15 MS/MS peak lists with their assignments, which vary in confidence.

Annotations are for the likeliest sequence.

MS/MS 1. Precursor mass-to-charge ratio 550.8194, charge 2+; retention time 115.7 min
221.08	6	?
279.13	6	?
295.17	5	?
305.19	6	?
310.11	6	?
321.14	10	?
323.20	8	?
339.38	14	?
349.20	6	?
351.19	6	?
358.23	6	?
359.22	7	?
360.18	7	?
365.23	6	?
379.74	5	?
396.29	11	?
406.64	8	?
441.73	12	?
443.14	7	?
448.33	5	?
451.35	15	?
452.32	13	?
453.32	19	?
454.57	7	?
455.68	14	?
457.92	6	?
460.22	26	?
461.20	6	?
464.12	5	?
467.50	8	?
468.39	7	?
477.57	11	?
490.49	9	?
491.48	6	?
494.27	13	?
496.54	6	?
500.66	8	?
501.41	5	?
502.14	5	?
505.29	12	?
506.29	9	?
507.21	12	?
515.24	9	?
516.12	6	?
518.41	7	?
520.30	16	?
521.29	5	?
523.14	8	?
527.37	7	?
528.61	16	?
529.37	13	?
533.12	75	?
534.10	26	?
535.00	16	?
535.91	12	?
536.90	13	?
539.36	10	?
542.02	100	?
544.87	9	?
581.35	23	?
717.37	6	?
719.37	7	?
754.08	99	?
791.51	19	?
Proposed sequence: no reliable match

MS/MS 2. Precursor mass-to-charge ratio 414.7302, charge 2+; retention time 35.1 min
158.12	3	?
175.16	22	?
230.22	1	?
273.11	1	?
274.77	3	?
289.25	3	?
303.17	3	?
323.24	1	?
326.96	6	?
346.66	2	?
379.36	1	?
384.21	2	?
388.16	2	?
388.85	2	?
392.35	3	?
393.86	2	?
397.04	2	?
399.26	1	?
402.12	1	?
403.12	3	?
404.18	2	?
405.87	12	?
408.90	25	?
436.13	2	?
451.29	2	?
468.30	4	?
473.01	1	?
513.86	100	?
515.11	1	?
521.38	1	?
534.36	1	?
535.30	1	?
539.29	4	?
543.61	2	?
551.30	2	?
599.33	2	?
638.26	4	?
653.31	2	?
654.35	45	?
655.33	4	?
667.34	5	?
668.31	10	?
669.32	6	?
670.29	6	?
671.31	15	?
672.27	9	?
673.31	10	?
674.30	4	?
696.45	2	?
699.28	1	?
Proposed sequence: unidentified

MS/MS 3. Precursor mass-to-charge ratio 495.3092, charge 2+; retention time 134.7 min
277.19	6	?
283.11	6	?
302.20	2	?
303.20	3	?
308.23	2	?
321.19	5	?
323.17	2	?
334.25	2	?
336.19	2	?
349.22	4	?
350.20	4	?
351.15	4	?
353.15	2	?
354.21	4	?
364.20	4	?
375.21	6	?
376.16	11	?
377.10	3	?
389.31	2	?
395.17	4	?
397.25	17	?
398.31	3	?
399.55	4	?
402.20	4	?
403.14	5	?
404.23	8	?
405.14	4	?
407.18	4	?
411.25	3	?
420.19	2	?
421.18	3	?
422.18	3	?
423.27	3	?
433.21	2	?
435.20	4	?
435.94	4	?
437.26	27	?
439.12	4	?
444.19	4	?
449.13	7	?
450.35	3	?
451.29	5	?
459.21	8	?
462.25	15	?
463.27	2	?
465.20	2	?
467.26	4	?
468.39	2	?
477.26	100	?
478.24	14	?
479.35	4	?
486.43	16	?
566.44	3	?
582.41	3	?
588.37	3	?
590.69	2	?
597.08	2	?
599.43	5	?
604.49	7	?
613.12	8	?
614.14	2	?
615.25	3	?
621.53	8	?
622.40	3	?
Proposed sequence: no reliable match

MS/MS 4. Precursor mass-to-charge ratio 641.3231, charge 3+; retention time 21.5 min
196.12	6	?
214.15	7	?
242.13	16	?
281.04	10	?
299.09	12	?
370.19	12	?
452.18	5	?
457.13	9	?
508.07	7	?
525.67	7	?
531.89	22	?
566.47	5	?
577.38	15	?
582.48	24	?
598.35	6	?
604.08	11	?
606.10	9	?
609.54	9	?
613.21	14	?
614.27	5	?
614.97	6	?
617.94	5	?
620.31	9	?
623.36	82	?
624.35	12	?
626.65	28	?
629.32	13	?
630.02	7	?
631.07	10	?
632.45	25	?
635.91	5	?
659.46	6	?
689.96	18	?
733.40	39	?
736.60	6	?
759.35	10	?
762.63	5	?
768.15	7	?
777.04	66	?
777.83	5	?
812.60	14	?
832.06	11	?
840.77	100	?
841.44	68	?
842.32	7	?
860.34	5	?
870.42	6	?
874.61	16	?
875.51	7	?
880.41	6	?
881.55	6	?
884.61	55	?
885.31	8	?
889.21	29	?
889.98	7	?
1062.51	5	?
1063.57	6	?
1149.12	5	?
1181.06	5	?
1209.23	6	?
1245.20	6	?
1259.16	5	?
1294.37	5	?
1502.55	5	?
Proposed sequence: unassigned

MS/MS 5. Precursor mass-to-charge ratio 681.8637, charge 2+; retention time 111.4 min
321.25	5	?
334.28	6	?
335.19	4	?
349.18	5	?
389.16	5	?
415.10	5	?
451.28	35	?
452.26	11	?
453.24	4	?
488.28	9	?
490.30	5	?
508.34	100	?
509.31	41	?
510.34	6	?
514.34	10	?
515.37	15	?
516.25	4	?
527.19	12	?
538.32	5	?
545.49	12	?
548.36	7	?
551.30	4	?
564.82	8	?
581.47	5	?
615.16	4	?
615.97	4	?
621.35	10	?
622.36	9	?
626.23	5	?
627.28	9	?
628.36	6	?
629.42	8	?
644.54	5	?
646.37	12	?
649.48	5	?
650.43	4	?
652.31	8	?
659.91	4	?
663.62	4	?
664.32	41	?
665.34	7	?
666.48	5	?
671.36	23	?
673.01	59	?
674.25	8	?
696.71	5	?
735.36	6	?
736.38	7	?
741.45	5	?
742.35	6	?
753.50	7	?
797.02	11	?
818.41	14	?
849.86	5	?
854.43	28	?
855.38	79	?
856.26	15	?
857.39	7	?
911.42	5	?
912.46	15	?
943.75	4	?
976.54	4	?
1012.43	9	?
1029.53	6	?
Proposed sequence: none found

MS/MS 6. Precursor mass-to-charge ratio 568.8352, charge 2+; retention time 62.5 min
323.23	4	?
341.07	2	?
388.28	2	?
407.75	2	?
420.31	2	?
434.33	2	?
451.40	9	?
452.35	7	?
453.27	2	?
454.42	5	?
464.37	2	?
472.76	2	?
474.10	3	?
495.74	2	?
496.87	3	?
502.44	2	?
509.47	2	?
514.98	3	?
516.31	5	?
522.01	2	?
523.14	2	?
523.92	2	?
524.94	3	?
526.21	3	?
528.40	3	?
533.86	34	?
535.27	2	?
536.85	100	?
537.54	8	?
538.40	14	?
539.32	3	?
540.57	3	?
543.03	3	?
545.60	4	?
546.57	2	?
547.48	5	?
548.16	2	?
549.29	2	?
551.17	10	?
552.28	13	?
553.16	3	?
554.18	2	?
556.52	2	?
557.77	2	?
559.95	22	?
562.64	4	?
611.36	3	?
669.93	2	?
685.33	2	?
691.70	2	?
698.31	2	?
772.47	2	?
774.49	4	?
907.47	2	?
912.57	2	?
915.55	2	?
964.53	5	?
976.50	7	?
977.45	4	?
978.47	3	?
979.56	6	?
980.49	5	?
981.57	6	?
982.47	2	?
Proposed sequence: none found

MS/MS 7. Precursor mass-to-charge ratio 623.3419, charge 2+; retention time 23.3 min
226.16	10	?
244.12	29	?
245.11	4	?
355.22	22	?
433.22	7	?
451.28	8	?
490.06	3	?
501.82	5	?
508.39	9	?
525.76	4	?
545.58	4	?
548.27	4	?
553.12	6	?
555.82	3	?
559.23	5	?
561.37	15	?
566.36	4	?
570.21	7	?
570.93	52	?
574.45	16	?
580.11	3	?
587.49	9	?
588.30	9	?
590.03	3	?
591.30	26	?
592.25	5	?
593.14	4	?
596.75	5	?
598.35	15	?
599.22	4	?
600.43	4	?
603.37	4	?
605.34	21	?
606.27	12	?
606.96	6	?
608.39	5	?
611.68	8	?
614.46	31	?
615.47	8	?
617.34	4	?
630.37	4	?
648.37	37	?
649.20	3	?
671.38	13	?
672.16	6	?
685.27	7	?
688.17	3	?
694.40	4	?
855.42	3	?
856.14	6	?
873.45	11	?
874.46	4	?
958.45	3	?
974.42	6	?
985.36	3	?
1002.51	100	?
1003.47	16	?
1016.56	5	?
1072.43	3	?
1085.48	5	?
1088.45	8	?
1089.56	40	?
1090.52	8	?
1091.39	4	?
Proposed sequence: no reliable match

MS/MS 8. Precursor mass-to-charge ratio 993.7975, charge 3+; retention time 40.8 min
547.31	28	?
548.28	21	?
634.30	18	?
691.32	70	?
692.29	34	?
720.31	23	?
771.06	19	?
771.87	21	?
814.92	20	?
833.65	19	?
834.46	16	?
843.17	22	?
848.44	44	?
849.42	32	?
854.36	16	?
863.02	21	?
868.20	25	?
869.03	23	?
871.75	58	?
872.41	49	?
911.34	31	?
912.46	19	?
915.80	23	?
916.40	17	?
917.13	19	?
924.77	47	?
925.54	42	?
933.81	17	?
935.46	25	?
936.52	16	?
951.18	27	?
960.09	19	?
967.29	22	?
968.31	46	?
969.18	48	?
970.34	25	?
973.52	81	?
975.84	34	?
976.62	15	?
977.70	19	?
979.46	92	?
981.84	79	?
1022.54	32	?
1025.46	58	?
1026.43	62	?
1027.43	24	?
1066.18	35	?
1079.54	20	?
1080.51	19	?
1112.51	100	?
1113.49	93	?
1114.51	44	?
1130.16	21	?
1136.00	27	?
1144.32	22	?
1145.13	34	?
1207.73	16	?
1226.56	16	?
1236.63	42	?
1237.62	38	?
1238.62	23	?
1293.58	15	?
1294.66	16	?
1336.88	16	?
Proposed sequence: unknown

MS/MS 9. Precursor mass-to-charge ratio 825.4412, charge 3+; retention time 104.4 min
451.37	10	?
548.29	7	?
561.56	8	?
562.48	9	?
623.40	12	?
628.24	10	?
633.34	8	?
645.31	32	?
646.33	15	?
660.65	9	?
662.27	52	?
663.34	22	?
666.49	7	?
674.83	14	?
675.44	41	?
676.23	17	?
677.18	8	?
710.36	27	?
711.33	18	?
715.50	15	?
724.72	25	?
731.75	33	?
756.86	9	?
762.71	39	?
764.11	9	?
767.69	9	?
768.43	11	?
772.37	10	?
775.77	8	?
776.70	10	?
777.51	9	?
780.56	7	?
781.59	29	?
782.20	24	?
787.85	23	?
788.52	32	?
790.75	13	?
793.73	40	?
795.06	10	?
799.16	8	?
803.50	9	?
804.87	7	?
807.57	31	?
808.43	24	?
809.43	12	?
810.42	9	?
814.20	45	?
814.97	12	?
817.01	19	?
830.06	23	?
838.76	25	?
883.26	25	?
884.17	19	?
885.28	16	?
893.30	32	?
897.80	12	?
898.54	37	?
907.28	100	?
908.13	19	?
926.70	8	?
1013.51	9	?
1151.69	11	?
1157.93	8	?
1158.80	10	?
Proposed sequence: unidentified

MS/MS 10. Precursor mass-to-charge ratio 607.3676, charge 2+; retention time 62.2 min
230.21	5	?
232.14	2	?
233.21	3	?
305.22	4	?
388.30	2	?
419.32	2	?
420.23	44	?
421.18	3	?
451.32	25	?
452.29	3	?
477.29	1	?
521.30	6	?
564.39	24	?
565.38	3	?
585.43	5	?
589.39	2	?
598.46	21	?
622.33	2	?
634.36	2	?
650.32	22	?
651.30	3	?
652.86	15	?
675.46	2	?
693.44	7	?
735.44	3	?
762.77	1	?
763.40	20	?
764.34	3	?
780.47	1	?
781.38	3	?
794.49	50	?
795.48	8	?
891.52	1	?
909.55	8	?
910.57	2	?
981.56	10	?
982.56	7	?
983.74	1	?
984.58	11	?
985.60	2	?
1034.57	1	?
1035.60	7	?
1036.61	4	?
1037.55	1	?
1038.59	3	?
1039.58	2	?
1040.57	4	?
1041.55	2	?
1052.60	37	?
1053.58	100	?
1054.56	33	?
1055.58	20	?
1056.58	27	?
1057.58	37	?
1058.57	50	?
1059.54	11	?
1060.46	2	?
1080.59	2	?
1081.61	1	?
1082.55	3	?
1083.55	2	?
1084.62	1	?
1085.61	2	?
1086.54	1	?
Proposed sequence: no confident match

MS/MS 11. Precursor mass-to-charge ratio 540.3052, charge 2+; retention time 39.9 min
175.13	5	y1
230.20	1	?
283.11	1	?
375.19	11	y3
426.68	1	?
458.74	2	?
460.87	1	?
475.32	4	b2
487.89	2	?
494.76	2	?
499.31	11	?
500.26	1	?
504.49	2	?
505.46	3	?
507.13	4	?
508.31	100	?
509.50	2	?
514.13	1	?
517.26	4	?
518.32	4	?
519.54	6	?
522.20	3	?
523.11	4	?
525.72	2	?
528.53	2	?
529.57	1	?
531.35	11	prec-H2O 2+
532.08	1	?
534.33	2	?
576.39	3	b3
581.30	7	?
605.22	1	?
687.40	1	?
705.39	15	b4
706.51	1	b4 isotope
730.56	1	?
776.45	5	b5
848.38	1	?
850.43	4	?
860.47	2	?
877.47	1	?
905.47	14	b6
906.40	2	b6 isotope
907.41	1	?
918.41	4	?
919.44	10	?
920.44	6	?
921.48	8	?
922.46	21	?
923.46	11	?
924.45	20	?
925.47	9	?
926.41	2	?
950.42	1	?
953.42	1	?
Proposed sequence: (+304.21)-GITEAER
Chance of being right: 80%
Also possible: nothing close

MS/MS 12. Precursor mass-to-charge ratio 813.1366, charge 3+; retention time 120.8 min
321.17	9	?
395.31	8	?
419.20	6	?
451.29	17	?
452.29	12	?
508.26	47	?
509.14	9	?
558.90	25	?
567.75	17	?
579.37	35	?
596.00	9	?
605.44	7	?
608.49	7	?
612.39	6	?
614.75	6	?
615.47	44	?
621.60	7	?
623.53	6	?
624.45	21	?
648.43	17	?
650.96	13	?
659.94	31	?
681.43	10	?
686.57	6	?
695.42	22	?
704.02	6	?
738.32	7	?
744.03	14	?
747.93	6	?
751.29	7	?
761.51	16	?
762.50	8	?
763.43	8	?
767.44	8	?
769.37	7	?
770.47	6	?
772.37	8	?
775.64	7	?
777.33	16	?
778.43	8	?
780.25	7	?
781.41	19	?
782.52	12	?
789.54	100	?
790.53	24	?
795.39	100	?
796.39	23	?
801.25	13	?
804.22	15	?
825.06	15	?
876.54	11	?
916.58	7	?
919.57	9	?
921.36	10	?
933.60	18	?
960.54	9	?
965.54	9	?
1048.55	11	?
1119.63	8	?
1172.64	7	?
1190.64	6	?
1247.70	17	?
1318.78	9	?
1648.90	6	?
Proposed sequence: none found

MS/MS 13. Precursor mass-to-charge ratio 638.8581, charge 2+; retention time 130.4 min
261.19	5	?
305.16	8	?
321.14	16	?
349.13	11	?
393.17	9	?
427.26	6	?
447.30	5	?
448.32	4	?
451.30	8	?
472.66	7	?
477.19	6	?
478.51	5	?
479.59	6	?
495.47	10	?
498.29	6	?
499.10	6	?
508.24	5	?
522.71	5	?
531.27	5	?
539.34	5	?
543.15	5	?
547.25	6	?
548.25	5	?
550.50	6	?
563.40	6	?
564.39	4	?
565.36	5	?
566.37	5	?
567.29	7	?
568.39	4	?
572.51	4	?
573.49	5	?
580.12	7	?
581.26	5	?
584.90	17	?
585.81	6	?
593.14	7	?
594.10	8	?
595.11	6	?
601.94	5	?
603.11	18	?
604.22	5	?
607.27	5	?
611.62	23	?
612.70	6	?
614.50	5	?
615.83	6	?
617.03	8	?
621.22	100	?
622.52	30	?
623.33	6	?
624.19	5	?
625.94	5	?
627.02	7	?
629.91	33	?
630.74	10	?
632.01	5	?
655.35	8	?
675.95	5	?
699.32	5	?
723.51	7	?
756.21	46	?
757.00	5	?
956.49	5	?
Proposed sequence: unknown

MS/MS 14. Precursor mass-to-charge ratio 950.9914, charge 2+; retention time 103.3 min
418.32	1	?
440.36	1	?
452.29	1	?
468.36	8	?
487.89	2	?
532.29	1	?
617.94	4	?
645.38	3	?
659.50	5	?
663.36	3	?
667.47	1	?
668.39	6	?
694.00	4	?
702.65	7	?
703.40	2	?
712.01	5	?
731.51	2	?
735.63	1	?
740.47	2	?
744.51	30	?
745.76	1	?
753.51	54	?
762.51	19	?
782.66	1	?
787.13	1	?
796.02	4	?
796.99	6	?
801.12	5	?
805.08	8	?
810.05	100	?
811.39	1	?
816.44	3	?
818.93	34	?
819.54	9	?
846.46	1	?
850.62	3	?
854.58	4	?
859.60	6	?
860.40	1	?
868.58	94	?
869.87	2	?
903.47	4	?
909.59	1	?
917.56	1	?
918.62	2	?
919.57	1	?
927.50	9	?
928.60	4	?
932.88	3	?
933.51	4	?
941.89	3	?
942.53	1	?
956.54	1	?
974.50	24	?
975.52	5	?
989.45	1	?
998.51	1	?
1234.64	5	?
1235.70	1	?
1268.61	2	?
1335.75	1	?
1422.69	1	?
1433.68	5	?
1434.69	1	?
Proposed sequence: not identified

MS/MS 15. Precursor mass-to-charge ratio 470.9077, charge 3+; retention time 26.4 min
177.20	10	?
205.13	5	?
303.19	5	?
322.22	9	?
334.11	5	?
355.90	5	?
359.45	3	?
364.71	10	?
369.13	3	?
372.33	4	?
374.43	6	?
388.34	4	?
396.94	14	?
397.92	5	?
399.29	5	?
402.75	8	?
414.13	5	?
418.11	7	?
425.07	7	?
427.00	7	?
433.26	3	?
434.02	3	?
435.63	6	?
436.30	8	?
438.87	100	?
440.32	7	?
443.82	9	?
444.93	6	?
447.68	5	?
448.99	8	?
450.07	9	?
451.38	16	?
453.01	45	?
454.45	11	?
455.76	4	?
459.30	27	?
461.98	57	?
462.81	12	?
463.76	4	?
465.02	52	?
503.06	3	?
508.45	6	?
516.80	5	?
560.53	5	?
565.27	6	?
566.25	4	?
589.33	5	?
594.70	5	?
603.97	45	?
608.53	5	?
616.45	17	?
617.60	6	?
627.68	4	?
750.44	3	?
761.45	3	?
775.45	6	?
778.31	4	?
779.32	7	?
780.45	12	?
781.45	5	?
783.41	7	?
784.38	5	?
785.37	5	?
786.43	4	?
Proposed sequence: no reliable match

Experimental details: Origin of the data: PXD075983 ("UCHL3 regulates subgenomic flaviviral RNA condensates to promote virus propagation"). The sample originates from Homo sapiens. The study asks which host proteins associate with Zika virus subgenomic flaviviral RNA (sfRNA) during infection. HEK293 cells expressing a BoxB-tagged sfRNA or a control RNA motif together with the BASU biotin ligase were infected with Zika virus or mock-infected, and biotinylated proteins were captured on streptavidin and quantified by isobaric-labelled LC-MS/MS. Recorded for this sample: strain: HEK293; material: streptavidin pulldown of cell lysate; extract: biotinylated proteins (BASU proximity labelling, streptavidin enrichment); mixed conditions: ZIKV sfRNA-BoxB or control RNA motif, Zika virus or mock infection. The protease used was trypsin. Acquired on Q Exactive HF with CID. Fragment tolerance: 0.5 m/z.